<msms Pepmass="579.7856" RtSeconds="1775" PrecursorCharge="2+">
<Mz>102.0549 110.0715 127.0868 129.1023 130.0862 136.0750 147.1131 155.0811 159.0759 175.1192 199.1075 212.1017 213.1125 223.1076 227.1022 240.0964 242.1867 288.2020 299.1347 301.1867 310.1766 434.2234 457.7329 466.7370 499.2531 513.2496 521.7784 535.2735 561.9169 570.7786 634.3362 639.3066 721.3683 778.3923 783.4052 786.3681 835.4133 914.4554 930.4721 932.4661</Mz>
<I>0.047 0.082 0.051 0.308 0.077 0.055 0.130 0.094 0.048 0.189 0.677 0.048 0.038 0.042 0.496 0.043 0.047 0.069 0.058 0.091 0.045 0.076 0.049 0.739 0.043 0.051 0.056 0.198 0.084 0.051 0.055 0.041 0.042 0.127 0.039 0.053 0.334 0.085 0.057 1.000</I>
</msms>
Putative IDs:
1. PEPGGSVTGTEK | 99%
Modifications: none | Chemical formula: C48H79N13O20 | Theoretical neutral mass: 1157.5564 Da | Explained intensity: 82% | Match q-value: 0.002 | Source protein: Protein FAM210B, mitochondrial (Fam210b, Q9D8B6) | Position in protein: 68-79 | Precursor neutral mass: 1157.557 Da | Specificity: one end was not made by the enzyme
Fragment assignments:
102.05	Imm-E
127.09	int(PG-CO)
129.10	y(1)-H2O
130.09	y(1)-NH3
147.11	y(1)
155.08	int(PG)
159.08	int(TG)
199.11	a(2)
212.10	int(PGG)
227.10	b(2)
299.13	int(PGGS)
434.22	y(4)
457.73	y(10)-H2O++
466.74	y(10)++
499.25	int(PGGSVT)
535.27	y(5)
570.78	parent-H2O++
634.34	y(6)
721.37	y(7)
778.39	y(8)
835.41	y(9)
914.46	y(10)-H2O
932.47	y(10)

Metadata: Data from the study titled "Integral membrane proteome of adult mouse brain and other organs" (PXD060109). Biological source: Mus musculus. Sample details: genotype: wild type; material: bladder; extract: integral membrane fraction (carbonate-extracted); time: adult. Cleaved with trypsin.